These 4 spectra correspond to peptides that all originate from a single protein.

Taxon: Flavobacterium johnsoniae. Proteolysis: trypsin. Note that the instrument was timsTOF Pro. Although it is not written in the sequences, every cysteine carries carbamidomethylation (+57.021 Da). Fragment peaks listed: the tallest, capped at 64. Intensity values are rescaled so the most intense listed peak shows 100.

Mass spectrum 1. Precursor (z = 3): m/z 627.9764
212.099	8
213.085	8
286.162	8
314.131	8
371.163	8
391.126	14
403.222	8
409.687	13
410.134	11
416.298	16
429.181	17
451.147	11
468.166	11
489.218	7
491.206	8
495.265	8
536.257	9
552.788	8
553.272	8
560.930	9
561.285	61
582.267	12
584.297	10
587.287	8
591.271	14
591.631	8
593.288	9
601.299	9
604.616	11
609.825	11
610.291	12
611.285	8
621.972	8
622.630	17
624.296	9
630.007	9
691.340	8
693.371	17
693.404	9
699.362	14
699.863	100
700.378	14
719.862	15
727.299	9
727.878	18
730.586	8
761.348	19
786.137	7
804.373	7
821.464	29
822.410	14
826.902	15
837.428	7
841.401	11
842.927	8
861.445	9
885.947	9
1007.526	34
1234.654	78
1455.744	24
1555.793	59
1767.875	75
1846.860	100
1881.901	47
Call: NPDTGYLNGEQYNIRK (confidence 99%)
Marked peaks: {"416.298": "y3", "495.265": "y8-H2O 2+", "561.285": "y9 2+", "621.972": "precursor-H2O 3+", "693.404": "y5", "699.362": "y11 2+", "727.878": "y12 2+", "761.348": "b7", "821.464": "y6", "826.902": "y14-H2O 2+", "1007.526": "y8", "1234.654": "y10", "1555.793": "y13", "1767.875": "y15", "1881.901": "precursor"}

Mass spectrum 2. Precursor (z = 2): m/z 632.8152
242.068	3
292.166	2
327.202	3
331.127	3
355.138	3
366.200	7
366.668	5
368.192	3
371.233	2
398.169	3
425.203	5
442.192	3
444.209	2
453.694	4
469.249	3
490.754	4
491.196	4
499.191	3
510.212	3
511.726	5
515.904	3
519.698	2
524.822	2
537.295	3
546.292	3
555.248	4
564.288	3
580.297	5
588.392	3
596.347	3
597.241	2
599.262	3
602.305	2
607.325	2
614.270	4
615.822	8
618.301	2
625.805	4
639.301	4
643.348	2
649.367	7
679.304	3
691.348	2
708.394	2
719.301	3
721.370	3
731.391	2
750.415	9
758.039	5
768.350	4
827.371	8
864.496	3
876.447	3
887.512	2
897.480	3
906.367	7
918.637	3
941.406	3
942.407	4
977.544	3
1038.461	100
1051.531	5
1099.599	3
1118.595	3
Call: LLPNGMVDYDK (confidence 99%)
Marked peaks: {"425.203": "y3", "639.301": "y5", "941.406": "y8", "942.407": "y8 isotope", "1038.461": "y9"}

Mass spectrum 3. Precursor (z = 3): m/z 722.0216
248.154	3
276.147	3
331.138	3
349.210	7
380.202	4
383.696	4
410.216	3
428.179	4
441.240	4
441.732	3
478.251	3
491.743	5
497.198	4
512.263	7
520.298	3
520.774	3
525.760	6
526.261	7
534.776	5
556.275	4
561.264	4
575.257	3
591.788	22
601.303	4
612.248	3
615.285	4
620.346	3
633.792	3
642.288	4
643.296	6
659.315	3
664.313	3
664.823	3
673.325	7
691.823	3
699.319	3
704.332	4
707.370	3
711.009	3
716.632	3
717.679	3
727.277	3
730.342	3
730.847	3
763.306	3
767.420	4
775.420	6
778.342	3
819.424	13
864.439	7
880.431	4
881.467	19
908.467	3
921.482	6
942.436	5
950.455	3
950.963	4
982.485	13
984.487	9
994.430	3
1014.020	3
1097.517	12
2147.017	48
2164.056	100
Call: HKPVASFNWDYNINETTK (confidence 99%)
Marked peaks: {"248.154": "b2-H2O", "349.210": "y3", "410.216": "y7 2+", "441.240": "b8 2+", "478.251": "y4", "491.743": "y8 2+", "525.760": "b9-NH3 2+", "526.261": "b9-NH3 2+ isotope", "575.257": "y5-NH3", "591.788": "b10 2+", "620.346": "b6", "633.792": "y10-NH3 2+", "642.288": "y10 2+", "664.313": "b11-H2O 2+", "673.325": "b11 2+", "699.319": "y11 2+", "730.342": "b12 2+", "730.847": "b12 2+ isotope", "767.420": "b7", "819.424": "y7", "864.439": "b8-NH3", "881.467": "b8", "950.455": "b16-NH3 2+", "950.963": "b16-NH3 2+ isotope", "982.485": "y8", "1097.517": "y9", "2164.056": "precursor"}

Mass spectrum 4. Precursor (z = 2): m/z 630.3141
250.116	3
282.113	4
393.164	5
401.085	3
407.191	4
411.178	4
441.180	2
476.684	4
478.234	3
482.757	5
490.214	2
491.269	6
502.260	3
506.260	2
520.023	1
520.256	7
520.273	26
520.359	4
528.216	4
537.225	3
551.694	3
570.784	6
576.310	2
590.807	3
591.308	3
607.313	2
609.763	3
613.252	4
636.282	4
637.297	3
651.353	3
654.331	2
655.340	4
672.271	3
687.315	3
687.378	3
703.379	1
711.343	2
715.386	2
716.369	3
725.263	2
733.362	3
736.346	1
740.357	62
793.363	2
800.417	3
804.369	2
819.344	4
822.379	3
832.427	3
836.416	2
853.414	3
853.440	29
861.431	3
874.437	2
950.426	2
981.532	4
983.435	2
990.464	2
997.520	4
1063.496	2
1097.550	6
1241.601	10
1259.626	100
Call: YDKISFNSTGK (confidence 99%)
Marked peaks: {"407.191": "b3", "478.234": "b8 2+", "482.757": "y9-NH3 2+", "491.269": "y9 2+", "502.260": "b4-H2O", "506.260": "y5", "520.273": "b4", "607.313": "b5", "740.357": "y7", "836.416": "y8-NH3", "853.440": "y8", "981.532": "y9", "1259.626": "precursor"}

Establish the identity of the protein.
TonB-dependent Receptor Plug Domain (SAMN05444388_10978, A0A1M5S0F2).

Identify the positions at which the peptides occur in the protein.
NPDTGYLNGEQYNIRK (347-362), HKPVASFNWDYNINETTK (366-383), LLPNGMVDYDK (415-425), YDKISFNSTGK (565-575).

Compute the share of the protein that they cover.
6% of the protein: 56 of 942 residues.